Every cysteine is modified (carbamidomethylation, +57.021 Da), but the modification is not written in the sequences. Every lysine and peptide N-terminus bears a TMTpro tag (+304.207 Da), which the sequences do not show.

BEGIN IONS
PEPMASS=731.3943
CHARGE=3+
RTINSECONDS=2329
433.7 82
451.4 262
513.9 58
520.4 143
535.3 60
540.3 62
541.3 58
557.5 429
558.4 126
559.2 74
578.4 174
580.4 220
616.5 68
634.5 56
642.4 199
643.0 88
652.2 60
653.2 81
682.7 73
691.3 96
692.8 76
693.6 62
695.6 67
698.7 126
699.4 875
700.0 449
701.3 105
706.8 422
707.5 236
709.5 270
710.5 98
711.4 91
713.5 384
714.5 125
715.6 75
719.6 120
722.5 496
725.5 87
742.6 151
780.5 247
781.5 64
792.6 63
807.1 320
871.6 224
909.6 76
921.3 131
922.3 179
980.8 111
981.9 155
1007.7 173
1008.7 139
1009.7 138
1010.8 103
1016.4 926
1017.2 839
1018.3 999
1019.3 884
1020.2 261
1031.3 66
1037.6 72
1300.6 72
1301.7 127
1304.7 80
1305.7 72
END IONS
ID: KECEQEAEEK [secure]
Molecular formula: C74[13C]21H157N17[15N]6O32S | Theoretical neutral mass: 2191.1612 Da | Error: -0.1 ppm | Explained intensity: 24% | Cleavages seen: 8 of 9 | Source protein: Golgin subfamily A member 4 (Golga4, Q5U4E6) | Observed mass: 2191.161 Da | Order not fixed by the main ion series: K1-E2
Explained peaks:
y1 +K: 451.4
y2 +E: 580.4
y3 +E: 709.5
y4 +A: 780.5
y5 +E: 909.6
y6 +Q: 1037.6
b2++ +KE: 433.7
b3++ +C: 513.9
b4++ +E: 578.4
b5++ +Q: 642.4
b6++ +E: 706.8
b7++ +A: 742.6
b8++ +E: 807.1
b9++ +E: 871.6
y3-H2O: 691.3
y9-H2O++: 719.6
parent-H2O+++: 725.5
y3 isotope: 710.5
y4 isotope: 781.5

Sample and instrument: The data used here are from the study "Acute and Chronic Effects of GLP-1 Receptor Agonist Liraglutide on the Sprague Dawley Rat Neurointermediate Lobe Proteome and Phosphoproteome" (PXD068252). The sample was obtained from Rattus norvegicus. Recorded for this sample: material: neurointermediate lobe of pituitary; strain: Sprague Dawley; fraction: 12. The enzyme used for digestion was trypsin. Instrument = Orbitrap Fusion Lumos; fragmentation = CID. Fragment tolerance: 0.5 m/z.